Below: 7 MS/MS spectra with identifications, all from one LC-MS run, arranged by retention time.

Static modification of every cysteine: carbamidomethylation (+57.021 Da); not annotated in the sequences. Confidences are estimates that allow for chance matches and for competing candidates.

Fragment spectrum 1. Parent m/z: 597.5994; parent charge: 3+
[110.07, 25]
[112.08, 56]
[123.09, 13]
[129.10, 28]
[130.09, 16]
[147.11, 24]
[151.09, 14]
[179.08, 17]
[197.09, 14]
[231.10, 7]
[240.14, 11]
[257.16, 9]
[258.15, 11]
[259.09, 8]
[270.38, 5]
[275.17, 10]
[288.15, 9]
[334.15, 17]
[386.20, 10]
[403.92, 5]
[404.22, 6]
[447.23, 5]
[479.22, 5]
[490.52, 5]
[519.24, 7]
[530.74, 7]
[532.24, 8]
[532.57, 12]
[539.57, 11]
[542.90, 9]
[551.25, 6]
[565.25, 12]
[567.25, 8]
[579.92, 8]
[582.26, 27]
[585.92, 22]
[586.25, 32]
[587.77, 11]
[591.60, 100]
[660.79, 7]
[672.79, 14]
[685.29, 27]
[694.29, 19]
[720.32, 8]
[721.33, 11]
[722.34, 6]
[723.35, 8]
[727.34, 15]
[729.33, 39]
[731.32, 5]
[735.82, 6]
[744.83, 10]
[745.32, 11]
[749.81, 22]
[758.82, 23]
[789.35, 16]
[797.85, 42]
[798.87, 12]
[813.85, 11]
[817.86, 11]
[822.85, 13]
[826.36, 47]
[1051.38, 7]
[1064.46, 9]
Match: (ac)-PGHLARDCDHADEQK (prob. 0.99)
Ions assigned: y1 +K 147.11, y2 +Q 275.17, y3 +E 404.22, y4 +D 519.24, y6 +HA 727.34, y11^2+ 672.79, y12^2+ +L 729.33, y13^2+ +H 797.85, y13^3+ 532.24, y14^2+ +G 826.36, y14^3+ 551.25, b2 +(ac)-PG 197.09, b3 +H 334.15, b4 +L 447.23, b9 1064.46, b12^2+ +HAD 694.29, b13^2+ +E 758.82, b14^2+ +Q 822.85, y1-H2O 129.10, y1-NH3 130.09, y2-H2O 257.16, y2-NH3 258.15, y3-H2O 386.20, y12-H2O^2+ 720.32, y13-NH3^2+ 789.35, y14-NH3^2+ 817.86, b2-H2O 179.08, b12-H2O^2+ 685.29, b13-H2O^2+ 749.81, b14-H2O^2+ 813.85, a1 112.08, p-H2O^3+ 591.60, imm. H 110.07, y13^3+ isotope 532.57

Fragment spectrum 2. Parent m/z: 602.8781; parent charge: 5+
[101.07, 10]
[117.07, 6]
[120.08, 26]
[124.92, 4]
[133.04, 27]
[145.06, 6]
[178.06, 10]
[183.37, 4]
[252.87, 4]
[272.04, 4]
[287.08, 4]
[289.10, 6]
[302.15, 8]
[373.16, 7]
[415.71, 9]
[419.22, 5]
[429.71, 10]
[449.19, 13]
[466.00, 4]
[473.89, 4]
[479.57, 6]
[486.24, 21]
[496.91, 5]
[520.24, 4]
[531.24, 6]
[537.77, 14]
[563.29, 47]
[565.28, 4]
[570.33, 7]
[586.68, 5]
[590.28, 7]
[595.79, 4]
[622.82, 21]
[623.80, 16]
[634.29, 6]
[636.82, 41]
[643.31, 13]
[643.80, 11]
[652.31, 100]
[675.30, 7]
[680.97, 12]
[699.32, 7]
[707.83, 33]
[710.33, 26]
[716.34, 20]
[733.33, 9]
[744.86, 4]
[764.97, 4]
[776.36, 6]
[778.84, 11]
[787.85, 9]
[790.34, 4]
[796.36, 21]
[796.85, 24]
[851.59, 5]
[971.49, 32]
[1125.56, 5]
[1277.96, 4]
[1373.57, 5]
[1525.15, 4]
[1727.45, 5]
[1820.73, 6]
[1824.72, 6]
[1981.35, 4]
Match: GSCFHRIIPGFM(ox)CQGGDFTRHNGTGGK (prob. 0.90)
Ions assigned: y5 419.22, y10^2+ 537.77, y12^2+ +GD 623.80, y13^2+ +G 652.31, y14^2+ +Q 716.34, y15^2+ +C 796.36, y15^3+ 531.24, b2 +GS 145.06, b6^2+ 373.16, b7^2+ +I 429.71, b8 +I 971.49, b8^2+ 486.24, b10 +PG 1125.56, b10^2+ 563.29, b11^2+ +F 636.82, b12^2+ +M(ox) 710.33, b12^3+ 473.89, b13^2+ +C 790.34, y13-H2O^2+ 643.31, y13-NH3^2+ 643.80, y14-NH3^2+ 707.83, y15-NH3^2+ 787.85, b3-H2O 287.08, a2 117.07, internal-CQ 289.10, internal-PGF 302.15, internal-PGFM(ox) 449.19, imm. Q 101.07, imm. F 120.08, imm. C(cam) 133.04

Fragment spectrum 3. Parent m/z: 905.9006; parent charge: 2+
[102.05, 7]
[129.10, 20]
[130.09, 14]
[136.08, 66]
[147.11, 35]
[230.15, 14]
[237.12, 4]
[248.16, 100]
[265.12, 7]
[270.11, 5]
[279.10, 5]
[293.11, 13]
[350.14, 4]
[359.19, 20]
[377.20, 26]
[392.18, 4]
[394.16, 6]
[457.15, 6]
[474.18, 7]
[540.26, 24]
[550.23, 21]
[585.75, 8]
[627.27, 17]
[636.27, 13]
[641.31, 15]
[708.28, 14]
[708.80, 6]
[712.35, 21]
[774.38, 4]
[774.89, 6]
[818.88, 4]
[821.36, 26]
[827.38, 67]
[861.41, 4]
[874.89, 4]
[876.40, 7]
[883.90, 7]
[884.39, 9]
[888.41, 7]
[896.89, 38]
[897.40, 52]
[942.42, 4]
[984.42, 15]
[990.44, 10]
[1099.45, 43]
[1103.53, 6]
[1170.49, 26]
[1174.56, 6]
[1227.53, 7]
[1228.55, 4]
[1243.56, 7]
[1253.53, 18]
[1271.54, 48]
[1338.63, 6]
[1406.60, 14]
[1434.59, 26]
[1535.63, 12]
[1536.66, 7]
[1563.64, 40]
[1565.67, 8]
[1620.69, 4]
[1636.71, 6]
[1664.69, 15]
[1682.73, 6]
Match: (ac)-DCRYALYDATYETK (prob. 0.99)
Ions assigned: y1 +K 147.11, y2 +T 248.16, y3 +E 377.20, y4 +Y 540.26, y5 +T 641.31, y6 +A 712.35, y7 +D 827.38, y8 +Y 990.44, y9 +L 1103.53, y10 +A 1174.56, b3 +(ac)-DCR 474.18, b5 +YA 708.28, b6 +L 821.36, b7 +Y 984.42, b8 +D 1099.45, b8^2+ 550.23, b9 +A 1170.49, b9^2+ 585.75, b10 +T 1271.54, b10^2+ 636.27, b11 +Y 1434.59, b12 +E 1563.64, b13 +T 1664.69, y1-H2O 129.10, y1-NH3 130.09, y2-H2O 230.15, y3-H2O 359.19, b3-NH3 457.15, b10-H2O 1253.53, b10-H2O^2+ 627.27, b11-H2O^2+ 708.80, a11 1406.60, p-H2O^2+ 896.89, internal-TY-CO 237.12, internal-TY 265.12, internal-YD 279.10, internal-YE 293.11, internal-LYD 392.18, internal-TYE 394.16, imm. E 102.05, imm. Y 136.08, p-H2O^2+ isotope 897.40

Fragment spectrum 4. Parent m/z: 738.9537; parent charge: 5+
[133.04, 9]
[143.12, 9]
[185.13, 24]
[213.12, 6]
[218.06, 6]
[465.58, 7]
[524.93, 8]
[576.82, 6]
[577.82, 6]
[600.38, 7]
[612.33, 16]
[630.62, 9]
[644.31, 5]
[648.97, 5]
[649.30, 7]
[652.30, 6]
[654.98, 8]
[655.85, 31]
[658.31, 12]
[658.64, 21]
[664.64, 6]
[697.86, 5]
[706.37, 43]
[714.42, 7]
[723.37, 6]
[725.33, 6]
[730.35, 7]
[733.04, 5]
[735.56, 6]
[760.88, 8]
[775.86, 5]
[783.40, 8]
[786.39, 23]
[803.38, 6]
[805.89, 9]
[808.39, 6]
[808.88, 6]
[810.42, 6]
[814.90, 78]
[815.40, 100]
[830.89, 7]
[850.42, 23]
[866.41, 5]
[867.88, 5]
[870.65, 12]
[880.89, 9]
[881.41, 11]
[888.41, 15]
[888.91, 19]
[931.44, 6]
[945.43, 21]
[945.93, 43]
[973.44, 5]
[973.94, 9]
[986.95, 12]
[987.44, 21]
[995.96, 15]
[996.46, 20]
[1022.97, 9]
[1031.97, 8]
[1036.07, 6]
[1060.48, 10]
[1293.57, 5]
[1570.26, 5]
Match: (carb)-GLTEGLHGFHVHEFGDNTAGCTSAGPHFNPLSRK (prob. 0.90)
Ions assigned: y5 600.38, y6 +N 714.42, y10^2+ 576.82, y11^2+ +A 612.33, y12^2+ +S 655.85, y13^2+ +T 706.37, y14^2+ +C 786.39, y15^2+ +G 814.90, y16^2+ +A 850.42, b8 808.39, b16^2+ 888.91, b17^2+ +N 945.93, b18^2+ +T 996.46, b18^3+ 664.64, b19^2+ +A 1031.97, b20^2+ +G 1060.48, y13-NH3^2+ 697.86, y15-H2O^2+ 805.89, b18-H2O^2+ 987.44, b19-H2O^2+ 1022.97, internal-GC 218.06, imm. C(cam) 133.04, y15^2+ isotope 815.40

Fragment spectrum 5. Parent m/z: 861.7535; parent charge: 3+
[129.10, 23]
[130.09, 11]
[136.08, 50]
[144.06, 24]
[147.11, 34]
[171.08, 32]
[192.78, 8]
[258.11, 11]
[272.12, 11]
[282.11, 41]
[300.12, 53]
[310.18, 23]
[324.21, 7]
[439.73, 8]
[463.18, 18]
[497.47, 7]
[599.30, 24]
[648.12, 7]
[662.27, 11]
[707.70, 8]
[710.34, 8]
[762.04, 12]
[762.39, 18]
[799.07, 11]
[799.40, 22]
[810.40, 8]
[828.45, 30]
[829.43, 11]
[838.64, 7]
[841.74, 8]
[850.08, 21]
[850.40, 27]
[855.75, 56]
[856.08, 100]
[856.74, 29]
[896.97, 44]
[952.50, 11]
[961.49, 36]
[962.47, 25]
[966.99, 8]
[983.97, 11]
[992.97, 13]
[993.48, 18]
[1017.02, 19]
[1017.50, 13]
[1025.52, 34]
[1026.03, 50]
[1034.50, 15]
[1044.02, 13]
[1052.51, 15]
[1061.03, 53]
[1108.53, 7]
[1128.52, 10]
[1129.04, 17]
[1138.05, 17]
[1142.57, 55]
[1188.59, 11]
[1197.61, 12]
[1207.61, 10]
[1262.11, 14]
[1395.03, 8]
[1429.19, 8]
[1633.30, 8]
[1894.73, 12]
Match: (ac)-EQYAQEHGLNFQRLLDTSTYK (prob. 0.90)
Ions assigned: y1 +K 147.11, y2 +Y 310.18, y5 +TST 599.30, y15^2+ 896.97, y16^2+ +E 961.49, y17^2+ +Q 1025.52, y18^2+ +A 1061.03, y18^3+ 707.70, y19^2+ +Y 1142.57, b2 +(ac)-EQ 300.12, b3 +Y 463.18, b5 +AQ 662.27, b16^2+ 992.97, y1-H2O 129.10, y1-NH3 130.09, y17-NH3^2+ 1017.02, y20-H2O^2+ 1197.61, b2-H2O 282.11, b16-H2O^2+ 983.97, b17-H2O^2+ 1034.50, b19-H2O^2+ 1128.52, b19-NH3^2+ 1129.04, a1 144.06, a2 272.12, p-H2O^3+ 855.75, p-NH3^3+ 856.08, internal-QE 258.11, imm. Y 136.08, b16^2+ isotope 993.48, y17^2+ isotope 1026.03

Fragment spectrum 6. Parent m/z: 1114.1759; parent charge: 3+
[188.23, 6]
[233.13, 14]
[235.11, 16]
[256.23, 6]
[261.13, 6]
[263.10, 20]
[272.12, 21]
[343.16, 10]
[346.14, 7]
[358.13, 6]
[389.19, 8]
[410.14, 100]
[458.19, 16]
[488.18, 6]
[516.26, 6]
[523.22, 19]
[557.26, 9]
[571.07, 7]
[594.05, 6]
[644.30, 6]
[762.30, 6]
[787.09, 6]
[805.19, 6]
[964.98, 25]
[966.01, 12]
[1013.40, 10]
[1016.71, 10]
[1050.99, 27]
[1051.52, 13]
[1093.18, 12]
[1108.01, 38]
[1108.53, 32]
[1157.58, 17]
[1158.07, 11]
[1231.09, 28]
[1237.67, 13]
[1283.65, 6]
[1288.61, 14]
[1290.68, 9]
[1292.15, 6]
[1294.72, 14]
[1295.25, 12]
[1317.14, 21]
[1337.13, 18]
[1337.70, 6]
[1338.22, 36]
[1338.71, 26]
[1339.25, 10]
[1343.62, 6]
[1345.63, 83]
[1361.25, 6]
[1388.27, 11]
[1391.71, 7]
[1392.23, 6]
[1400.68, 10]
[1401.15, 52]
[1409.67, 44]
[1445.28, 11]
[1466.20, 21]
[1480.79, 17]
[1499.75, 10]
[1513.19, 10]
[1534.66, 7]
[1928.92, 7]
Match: DFM(ox)IQGGDFVNGDGTGVASIYRGPFADENFK (prob. 0.90)
Ions assigned: y11 1343.62, y18 1928.92, y18^2+ 964.98, y20^2+ +GD 1050.99, y21^2+ +N 1108.01, y22^2+ +V 1157.58, y23^2+ +F 1231.09, y24^2+ +D 1288.61, y25^2+ +G 1317.14, y26^2+ +G 1345.63, y27^2+ +Q 1409.67, y28^2+ +I 1466.20, b2 +DF 263.10, b3 +M(ox) 410.14, b4 +I 523.22, y26-NH3^2+ 1337.13, y27-H2O^2+ 1400.68, y27-NH3^2+ 1401.15, b3-CH4SO 346.14, a2 235.11, internal-M(ox)I-CO 233.13, internal-M(ox)I 261.13, internal-QGGD 358.13, internal-M(ox)IQ 389.19

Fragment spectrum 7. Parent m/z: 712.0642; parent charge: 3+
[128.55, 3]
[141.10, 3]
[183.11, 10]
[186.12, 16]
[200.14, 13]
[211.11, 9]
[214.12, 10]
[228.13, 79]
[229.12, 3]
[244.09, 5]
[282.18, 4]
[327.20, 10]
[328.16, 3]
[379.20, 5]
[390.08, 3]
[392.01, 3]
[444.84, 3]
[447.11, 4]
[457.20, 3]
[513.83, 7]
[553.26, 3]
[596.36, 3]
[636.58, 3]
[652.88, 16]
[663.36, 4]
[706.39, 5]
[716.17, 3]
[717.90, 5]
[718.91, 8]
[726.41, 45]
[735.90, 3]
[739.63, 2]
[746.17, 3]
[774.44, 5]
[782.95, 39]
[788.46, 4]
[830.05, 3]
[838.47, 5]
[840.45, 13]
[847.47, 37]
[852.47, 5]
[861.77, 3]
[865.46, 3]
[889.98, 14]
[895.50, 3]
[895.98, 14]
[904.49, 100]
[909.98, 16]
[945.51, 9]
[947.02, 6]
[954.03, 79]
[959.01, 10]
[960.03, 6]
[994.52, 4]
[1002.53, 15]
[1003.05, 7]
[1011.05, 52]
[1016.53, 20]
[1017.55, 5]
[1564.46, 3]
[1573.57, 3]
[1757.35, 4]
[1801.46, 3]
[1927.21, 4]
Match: INVNEIFYDLVRQINRK (prob. 0.99)
Ions assigned: y8^2+ 513.83, y10^2+ +YD 652.88, y11^2+ +F 726.41, y12^2+ +I 782.95, y13^2+ +E 847.47, y14^2+ +N 904.49, y15^2+ +V 954.03, y16^2+ +N 1011.05, b2 +IN 228.13, b3 +V 327.20, y11-NH3^2+ 717.90, y12-NH3^2+ 774.44, y13-H2O^2+ 838.47, y14-NH3^2+ 895.98, y15-NH3^2+ 945.51, y16-NH3^2+ 1002.53, b2-NH3 211.11, b5-NH3 553.26, a2 200.14, p-NH3^3+ 706.39, internal-NV-CO 186.12, internal-NV 214.12, internal-DL 229.12, internal-NE 244.09, internal-NVN 328.16, internal-NVNE 457.20

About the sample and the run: Organism: Homo sapiens. The digesting enzyme was trypsin. For these spectra the fragmentation method was HCD.